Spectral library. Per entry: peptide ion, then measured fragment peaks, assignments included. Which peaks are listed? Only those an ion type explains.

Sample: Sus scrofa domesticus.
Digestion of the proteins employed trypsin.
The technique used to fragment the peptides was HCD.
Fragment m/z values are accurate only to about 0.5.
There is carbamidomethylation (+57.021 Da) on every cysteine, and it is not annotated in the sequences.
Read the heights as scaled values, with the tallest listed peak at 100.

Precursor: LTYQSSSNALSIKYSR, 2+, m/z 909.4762
picco 1312.7 int. 100 [y12]
picco 1138.7 int. 65 [y10]
picco 900.7 int. 65 [p-H2O²⁺]
picco 136.1 int. 62 [Y immonium]
picco 1225.7 int. 49 [y11]
picco 553.4 int. 49 [y4]
picco 866.6 int. 44 [y7]
picco 175.2 int. 36 [y1]
picco 753.3 int. 36 [y6]
picco 802.5 int. 34 [y14²⁺]
picco 1313.7 int. 32 [y12 M+1]
picco 720.8 int. 31 [y13²⁺]
picco 425.3 int. 29 [y3]
picco 1051.6 int. 28 [y9]
picco 360.2 int. 26 [b3-H2O]
picco 1295.6 int. 21 [y12-NH3]
picco 680.2 int. 21 [b6]
picco 262.3 int. 19 [y2]
picco 937.6 int. 19 [y8]
picco 215.2 int. 18 [b2]
picco 197.3 int. 18 [b2-H2O]
picco 506.2 int. 17 [b4]
P(correct): 0.99

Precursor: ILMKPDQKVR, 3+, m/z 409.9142
picco 742.4 int. 100 [y6]
picco 743.4 int. 27 [y6 M+1]
picco 371.9 int. 26 [y6²⁺]
picco 199.2 int. 22 [a2]
picco 435.8 int. 22 [y7²⁺]
picco 557.9 int. 19 [y9²⁺]
picco 530.3 int. 15 [y4]
picco 501.3 int. 12 [y8²⁺]
picco 870.5 int. 9 [y7]
picco 227.1 int. 8 [b2]
picco 175.1 int. 8 [y1]
picco 274.2 int. 7 [y2]
picco 645.4 int. 6 [y5]
picco 402.3 int. 5 [y3]
picco 725.4 int. 4 [y6-NH3]
picco 531.3 int. 4 [y4 M+1]
picco 513.4 int. 3 [y4-NH3]
picco 871.5 int. 3 [y7 M+1]
picco 698.4 int. 3 [b6]
picco 1001.6 int. 1 [y8]
picco 646.4 int. 1 [y5 M+1]
P(correct): 0.99